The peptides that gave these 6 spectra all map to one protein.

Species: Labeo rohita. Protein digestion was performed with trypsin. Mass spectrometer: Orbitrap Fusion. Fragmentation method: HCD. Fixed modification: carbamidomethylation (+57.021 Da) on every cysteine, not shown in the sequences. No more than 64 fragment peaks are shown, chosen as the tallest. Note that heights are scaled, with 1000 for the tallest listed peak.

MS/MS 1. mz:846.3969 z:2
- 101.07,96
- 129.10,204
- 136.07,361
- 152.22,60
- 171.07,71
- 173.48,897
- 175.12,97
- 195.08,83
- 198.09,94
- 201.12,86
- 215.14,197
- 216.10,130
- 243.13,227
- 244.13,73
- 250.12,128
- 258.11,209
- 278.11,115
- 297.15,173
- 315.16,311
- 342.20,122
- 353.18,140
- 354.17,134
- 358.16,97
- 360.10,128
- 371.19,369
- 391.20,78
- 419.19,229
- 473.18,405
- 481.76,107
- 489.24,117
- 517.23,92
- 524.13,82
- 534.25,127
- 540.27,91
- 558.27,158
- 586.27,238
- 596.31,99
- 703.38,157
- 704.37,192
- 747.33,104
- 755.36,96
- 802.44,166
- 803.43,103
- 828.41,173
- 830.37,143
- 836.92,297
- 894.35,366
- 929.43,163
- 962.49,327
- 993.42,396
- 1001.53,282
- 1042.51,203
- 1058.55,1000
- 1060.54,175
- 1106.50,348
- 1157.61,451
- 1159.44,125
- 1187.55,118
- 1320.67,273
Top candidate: LEDDILVM(ox)EDQNNK (confidence 0.99)
Peak assignments:
- 101.07,96 (imm. Q)
- 129.10,204 (y1-H2O)
- 136.07,361 (none)
- 152.22,60 (none)
- 171.07,71 (none)
- 173.48,897 (none)
- 175.12,97 (none)
- 195.08,83 (none)
- 198.09,94 (none)
- 201.12,86 (none)
- 215.14,197 (a2)
- 216.10,130 (none)
- 243.13,227 (b2)
- 244.13,73 (none)
- 250.12,128 (none)
- 258.11,209 (none)
- 278.11,115 (none)
- 297.15,173 (none)
- 315.16,311 (none)
- 342.20,122 (int(DIL))
- 353.18,140 (none)
- 354.17,134 (none)
- 358.16,97 (b3)
- 360.10,128 (int(EDD))
- 371.19,369 (none)
- 391.20,78 (none)
- 419.19,229 (none)
- 473.18,405 (b4)
- 481.76,107 (none)
- 489.24,117 (none)
- 517.23,92 (none)
- 524.13,82 (none)
- 534.25,127 (none)
- 540.27,91 (none)
- 558.27,158 (a5)
- 586.27,238 (b5)
- 596.31,99 (none)
- 703.38,157 (none)
- 704.37,192 (none)
- 747.33,104 (y6)
- 755.36,96 (none)
- 802.44,166 (none)
- 803.43,103 (none)
- 828.41,173 (none)
- 830.37,143 (none)
- 836.92,297 (none)
- 894.35,366 (y7)
- 929.43,163 (y8-CH4SO)
- 962.49,327 (none)
- 993.42,396 (y8)
- 1001.53,282 (none)
- 1042.51,203 (y9-CH4SO)
- 1058.55,1000 (none)
- 1060.54,175 (none)
- 1106.50,348 (y9)
- 1157.61,451 (none)
- 1159.44,125 (none)
- 1187.55,118 (none)
- 1320.67,273 (none)
Apparently also in the isolation window: QELYVGPTQTSVNVR (2+, m/z 845.94): 175.12 y1, 258.11 b2, 371.19 b3, 534.25 b4, 803.43 y7, 1001.53 y9, 1058.55 y10, 1320.67 y12

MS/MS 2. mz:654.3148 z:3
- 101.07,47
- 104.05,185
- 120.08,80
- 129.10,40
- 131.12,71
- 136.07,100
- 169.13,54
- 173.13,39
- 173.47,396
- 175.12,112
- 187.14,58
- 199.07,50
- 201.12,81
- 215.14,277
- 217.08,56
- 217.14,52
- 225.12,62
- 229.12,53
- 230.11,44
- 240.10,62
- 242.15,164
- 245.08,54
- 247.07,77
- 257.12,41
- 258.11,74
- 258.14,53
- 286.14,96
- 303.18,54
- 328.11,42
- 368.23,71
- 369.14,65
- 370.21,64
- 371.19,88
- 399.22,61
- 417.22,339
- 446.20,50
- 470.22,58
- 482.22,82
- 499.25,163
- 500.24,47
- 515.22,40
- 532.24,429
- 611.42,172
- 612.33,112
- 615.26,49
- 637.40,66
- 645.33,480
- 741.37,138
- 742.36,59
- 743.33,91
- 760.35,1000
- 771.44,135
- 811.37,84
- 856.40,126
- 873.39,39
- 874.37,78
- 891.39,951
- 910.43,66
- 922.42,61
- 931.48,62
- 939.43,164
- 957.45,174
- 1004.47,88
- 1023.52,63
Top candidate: LQQELEDTLMDLDNQR (confidence 0.99)
Peak assignments:
- 101.07,47 (imm. Q)
- 104.05,185 (imm. M)
- 120.08,80 (none)
- 129.10,40 (none)
- 131.12,71 (none)
- 136.07,100 (none)
- 169.13,54 (none)
- 173.13,39 (none)
- 173.47,396 (none)
- 175.12,112 (y1)
- 187.14,58 (int(TL-CO))
- 199.07,50 (int(DT-H2O))
- 201.12,81 (int(DL-CO))
- 215.14,277 (int(TL))
- 217.08,56 (int(DT))
- 217.14,52 (none)
- 225.12,62 (b2-NH3)
- 229.12,53 (int(DL))
- 230.11,44 (int(QE-CO))
- 240.10,62 (int(QE-H2O))
- 242.15,164 (b2)
- 245.08,54 (int(ED))
- 247.07,77 (int(MD))
- 257.12,41 (int(QQ))
- 258.11,74 (int(QE))
- 258.14,53 (none)
- 286.14,96 (none)
- 303.18,54 (y2)
- 328.11,42 (none)
- 368.23,71 (none)
- 369.14,65 (none)
- 370.21,64 (b3)
- 371.19,88 (int(QEL))
- 399.22,61 (none)
- 417.22,339 (y3)
- 446.20,50 (y7²⁺)
- 470.22,58 (none)
- 482.22,82 (b4-NH3)
- 499.25,163 (b4)
- 500.24,47 (none)
- 515.22,40 (none)
- 532.24,429 (y4)
- 611.42,172 (none)
- 612.33,112 (b5)
- 615.26,49 (none)
- 637.40,66 (none)
- 645.33,480 (y5)
- 741.37,138 (b6)
- 742.36,59 (none)
- 743.33,91 (y6-NH3)
- 760.35,1000 (y6)
- 771.44,135 (none)
- 811.37,84 (none)
- 856.40,126 (b7)
- 873.39,39 (y7-H2O)
- 874.37,78 (y7-NH3)
- 891.39,951 (y7)
- 910.43,66 (none)
- 922.42,61 (none)
- 931.48,62 (none)
- 939.43,164 (b8-H2O)
- 957.45,174 (b8)
- 1004.47,88 (y8)
- 1023.52,63 (none)

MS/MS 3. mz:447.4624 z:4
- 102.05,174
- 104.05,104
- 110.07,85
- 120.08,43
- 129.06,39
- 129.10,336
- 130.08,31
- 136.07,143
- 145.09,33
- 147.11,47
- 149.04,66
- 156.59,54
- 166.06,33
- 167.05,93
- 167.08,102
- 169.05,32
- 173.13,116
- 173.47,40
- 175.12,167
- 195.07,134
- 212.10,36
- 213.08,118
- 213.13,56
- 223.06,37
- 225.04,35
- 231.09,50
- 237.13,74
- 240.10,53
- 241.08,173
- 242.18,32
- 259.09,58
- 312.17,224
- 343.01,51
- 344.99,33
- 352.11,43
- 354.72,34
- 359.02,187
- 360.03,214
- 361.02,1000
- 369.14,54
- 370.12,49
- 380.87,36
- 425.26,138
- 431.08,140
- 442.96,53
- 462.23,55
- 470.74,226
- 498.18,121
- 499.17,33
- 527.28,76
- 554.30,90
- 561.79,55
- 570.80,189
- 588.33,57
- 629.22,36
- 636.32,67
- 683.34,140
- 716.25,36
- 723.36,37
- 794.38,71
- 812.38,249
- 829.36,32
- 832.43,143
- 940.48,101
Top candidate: QEEEMSLKEEELHR (confidence 0.99)
Peak assignments:
- 102.05,174 (imm. E)
- 104.05,104 (imm. M)
- 110.07,85 (imm. H)
- 120.08,43 (none)
- 129.06,39 (none)
- 129.10,336 (none)
- 130.08,31 (none)
- 136.07,143 (none)
- 145.09,33 (none)
- 147.11,47 (none)
- 149.04,66 (none)
- 156.59,54 (y2²⁺)
- 166.06,33 (none)
- 167.05,93 (none)
- 167.08,102 (none)
- 169.05,32 (none)
- 173.13,116 (none)
- 173.47,40 (none)
- 175.12,167 (y1)
- 195.07,134 (none)
- 212.10,36 (none)
- 213.08,118 (none)
- 213.13,56 (y3²⁺)
- 223.06,37 (none)
- 225.04,35 (none)
- 231.09,50 (int(EE-CO))
- 237.13,74 (none)
- 240.10,53 (b2-H2O)
- 241.08,173 (b2-NH3)
- 242.18,32 (int(LK))
- 259.09,58 (int(EE))
- 312.17,224 (y2)
- 343.01,51 (none)
- 344.99,33 (none)
- 352.11,43 (none)
- 354.72,34 (none)
- 359.02,187 (none)
- 360.03,214 (none)
- 361.02,1000 (none)
- 369.14,54 (b3-H2O)
- 370.12,49 (b3-NH3)
- 380.87,36 (y9³⁺)
- 425.26,138 (y3)
- 431.08,140 (none)
- 442.96,53 (precursor-H2O⁴⁺)
- 462.23,55 (y7-NH3²⁺)
- 470.74,226 (y7²⁺)
- 498.18,121 (b4-H2O)
- 499.17,33 (none)
- 527.28,76 (y8²⁺)
- 554.30,90 (y4)
- 561.79,55 (y9-H2O²⁺)
- 570.80,189 (y9²⁺)
- 588.33,57 (none)
- 629.22,36 (b5-H2O)
- 636.32,67 (y10²⁺)
- 683.34,140 (y5)
- 716.25,36 (b6-H2O)
- 723.36,37 (none)
- 794.38,71 (y6-H2O)
- 812.38,249 (y6)
- 829.36,32 (none)
- 832.43,143 (none)
- 940.48,101 (y7)

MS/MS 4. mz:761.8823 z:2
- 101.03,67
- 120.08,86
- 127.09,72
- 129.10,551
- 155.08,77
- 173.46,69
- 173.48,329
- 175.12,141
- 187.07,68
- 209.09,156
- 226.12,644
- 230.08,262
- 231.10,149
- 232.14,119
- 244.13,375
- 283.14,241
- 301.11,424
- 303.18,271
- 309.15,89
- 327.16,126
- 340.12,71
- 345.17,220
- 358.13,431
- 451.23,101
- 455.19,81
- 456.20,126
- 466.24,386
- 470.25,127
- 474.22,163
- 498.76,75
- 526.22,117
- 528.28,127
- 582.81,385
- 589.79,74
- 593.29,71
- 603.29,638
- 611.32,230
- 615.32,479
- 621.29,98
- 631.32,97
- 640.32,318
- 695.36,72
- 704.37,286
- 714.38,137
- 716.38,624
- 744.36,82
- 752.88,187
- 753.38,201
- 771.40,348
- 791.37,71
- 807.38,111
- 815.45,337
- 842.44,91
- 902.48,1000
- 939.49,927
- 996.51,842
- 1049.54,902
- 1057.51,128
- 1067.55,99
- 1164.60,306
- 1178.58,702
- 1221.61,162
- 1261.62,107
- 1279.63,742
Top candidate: DKTEFSVLHYAGR (confidence 0.90)
Peak assignments:
- 101.03,67 (none)
- 120.08,86 (imm. F)
- 127.09,72 (none)
- 129.10,551 (none)
- 155.08,77 (none)
- 173.46,69 (none)
- 173.48,329 (none)
- 175.12,141 (y1)
- 187.07,68 (none)
- 209.09,156 (none)
- 226.12,644 (b2-H2O)
- 230.08,262 (none)
- 231.10,149 (int(TE))
- 232.14,119 (y2)
- 244.13,375 (b2)
- 283.14,241 (none)
- 301.11,424 (none)
- 303.18,271 (y3)
- 309.15,89 (none)
- 327.16,126 (b3-H2O)
- 340.12,71 (none)
- 345.17,220 (b3)
- 358.13,431 (none)
- 451.23,101 (none)
- 455.19,81 (none)
- 456.20,126 (b4-H2O)
- 466.24,386 (y4)
- 470.25,127 (none)
- 474.22,163 (b4)
- 498.76,75 (none)
- 526.22,117 (none)
- 528.28,127 (none)
- 582.81,385 (none)
- 589.79,74 (y10²⁺)
- 593.29,71 (a5)
- 603.29,638 (y5)
- 611.32,230 (none)
- 615.32,479 (none)
- 621.29,98 (b5)
- 631.32,97 (y11-H2O²⁺)
- 640.32,318 (y11²⁺)
- 695.36,72 (y12-H2O²⁺)
- 704.37,286 (y12²⁺)
- 714.38,137 (none)
- 716.38,624 (y6)
- 744.36,82 (none)
- 752.88,187 (precursor-H2O²⁺)
- 753.38,201 (precursor-H2O²⁺ isotope)
- 771.40,348 (none)
- 791.37,71 (none)
- 807.38,111 (b7)
- 815.45,337 (y7)
- 842.44,91 (none)
- 902.48,1000 (y8)
- 939.49,927 (none)
- 996.51,842 (none)
- 1049.54,902 (y9)
- 1057.51,128 (b9)
- 1067.55,99 (none)
- 1164.60,306 (none)
- 1178.58,702 (y10)
- 1221.61,162 (none)
- 1261.62,107 (y11-H2O)
- 1279.63,742 (y11)

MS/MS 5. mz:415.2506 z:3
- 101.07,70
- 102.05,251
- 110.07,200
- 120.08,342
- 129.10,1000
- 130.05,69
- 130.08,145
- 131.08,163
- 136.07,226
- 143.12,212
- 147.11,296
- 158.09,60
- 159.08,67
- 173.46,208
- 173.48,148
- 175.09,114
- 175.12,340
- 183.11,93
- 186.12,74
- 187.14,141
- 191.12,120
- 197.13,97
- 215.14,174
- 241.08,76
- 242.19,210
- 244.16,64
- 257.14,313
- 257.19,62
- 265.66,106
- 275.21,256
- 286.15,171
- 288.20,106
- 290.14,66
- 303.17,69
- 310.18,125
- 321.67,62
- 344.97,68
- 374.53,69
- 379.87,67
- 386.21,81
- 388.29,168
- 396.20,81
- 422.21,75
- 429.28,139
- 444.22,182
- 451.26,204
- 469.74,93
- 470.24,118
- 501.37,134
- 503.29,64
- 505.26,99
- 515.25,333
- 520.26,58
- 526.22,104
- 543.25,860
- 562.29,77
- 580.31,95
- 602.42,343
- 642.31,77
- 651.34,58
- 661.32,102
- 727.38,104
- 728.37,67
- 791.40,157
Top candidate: REQEVTLLKK (confidence 0.99)
Peak assignments:
- 101.07,70 (imm. Q)
- 102.05,251 (imm. E)
- 110.07,200 (none)
- 120.08,342 (none)
- 129.10,1000 (y1-H2O)
- 130.05,69 (none)
- 130.08,145 (y1-NH3)
- 131.08,163 (none)
- 136.07,226 (none)
- 143.12,212 (none)
- 147.11,296 (y1)
- 158.09,60 (none)
- 159.08,67 (none)
- 173.46,208 (none)
- 173.48,148 (none)
- 175.09,114 (none)
- 175.12,340 (none)
- 183.11,93 (none)
- 186.12,74 (none)
- 187.14,141 (none)
- 191.12,120 (none)
- 197.13,97 (none)
- 215.14,174 (none)
- 241.08,76 (none)
- 242.19,210 (none)
- 244.16,64 (none)
- 257.14,313 (none)
- 257.19,62 (y2-H2O)
- 265.66,106 (none)
- 275.21,256 (y2)
- 286.15,171 (b2)
- 288.20,106 (none)
- 290.14,66 (none)
- 303.17,69 (none)
- 310.18,125 (none)
- 321.67,62 (none)
- 344.97,68 (none)
- 374.53,69 (none)
- 379.87,67 (none)
- 386.21,81 (a3)
- 388.29,168 (y3)
- 396.20,81 (none)
- 422.21,75 (none)
- 429.28,139 (none)
- 444.22,182 (none)
- 451.26,204 (none)
- 469.74,93 (none)
- 470.24,118 (none)
- 501.37,134 (y4)
- 503.29,64 (none)
- 505.26,99 (none)
- 515.25,333 (a4)
- 520.26,58 (none)
- 526.22,104 (b4-NH3)
- 543.25,860 (b4)
- 562.29,77 (none)
- 580.31,95 (none)
- 602.42,343 (y5)
- 642.31,77 (b5)
- 651.34,58 (none)
- 661.32,102 (none)
- 727.38,104 (none)
- 728.37,67 (none)
- 791.40,157 (none)

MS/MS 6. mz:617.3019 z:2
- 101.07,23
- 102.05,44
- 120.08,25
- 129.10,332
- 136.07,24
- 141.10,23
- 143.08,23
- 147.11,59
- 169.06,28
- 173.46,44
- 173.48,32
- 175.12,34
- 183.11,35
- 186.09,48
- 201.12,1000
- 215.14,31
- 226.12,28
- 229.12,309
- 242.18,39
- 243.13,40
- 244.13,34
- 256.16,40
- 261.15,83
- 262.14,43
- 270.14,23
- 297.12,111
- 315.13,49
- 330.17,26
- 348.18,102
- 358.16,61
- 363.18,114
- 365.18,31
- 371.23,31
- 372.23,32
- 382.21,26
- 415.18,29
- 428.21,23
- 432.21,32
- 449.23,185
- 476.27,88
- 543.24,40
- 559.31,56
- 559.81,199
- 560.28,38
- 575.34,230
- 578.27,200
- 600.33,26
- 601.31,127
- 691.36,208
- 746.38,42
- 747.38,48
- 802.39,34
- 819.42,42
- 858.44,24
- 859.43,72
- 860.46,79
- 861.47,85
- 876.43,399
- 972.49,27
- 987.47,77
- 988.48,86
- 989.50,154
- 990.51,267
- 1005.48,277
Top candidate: DLEGQIETSNK (confidence 0.99)
Peak assignments:
- 101.07,23 (imm. Q)
- 102.05,44 (imm. E)
- 120.08,25 (none)
- 129.10,332 (y1-H2O)
- 136.07,24 (none)
- 141.10,23 (none)
- 143.08,23 (none)
- 147.11,59 (y1)
- 169.06,28 (none)
- 173.46,44 (none)
- 173.48,32 (none)
- 175.12,34 (none)
- 183.11,35 (none)
- 186.09,48 (int(GQ))
- 201.12,1000 (a2)
- 215.14,31 (int(LE-CO))
- 226.12,28 (none)
- 229.12,309 (b2)
- 242.18,39 (none)
- 243.13,40 (int(LE))
- 244.13,34 (y2-NH3)
- 256.16,40 (none)
- 261.15,83 (y2)
- 262.14,43 (none)
- 270.14,23 (none)
- 297.12,111 (int(EGQ-H2O))
- 315.13,49 (int(EGQ))
- 330.17,26 (a3)
- 348.18,102 (y3)
- 358.16,61 (b3)
- 363.18,114 (none)
- 365.18,31 (none)
- 371.23,31 (none)
- 372.23,32 (none)
- 382.21,26 (none)
- 415.18,29 (b4)
- 428.21,23 (int(LEGQ))
- 432.21,32 (y4-NH3)
- 449.23,185 (y4)
- 476.27,88 (none)
- 543.24,40 (b5)
- 559.31,56 (none)
- 559.81,199 (none)
- 560.28,38 (none)
- 575.34,230 (none)
- 578.27,200 (y5)
- 600.33,26 (none)
- 601.31,127 (none)
- 691.36,208 (y6)
- 746.38,42 (none)
- 747.38,48 (none)
- 802.39,34 (y7-NH3)
- 819.42,42 (y7)
- 858.44,24 (none)
- 859.43,72 (none)
- 860.46,79 (none)
- 861.47,85 (none)
- 876.43,399 (y8)
- 972.49,27 (none)
- 987.47,77 (y9-H2O)
- 988.48,86 (none)
- 989.50,154 (none)
- 990.51,267 (none)
- 1005.48,277 (y9)

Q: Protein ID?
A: Myosin-11-like isoform X1 (ROHU_015601, A0A498NNZ3).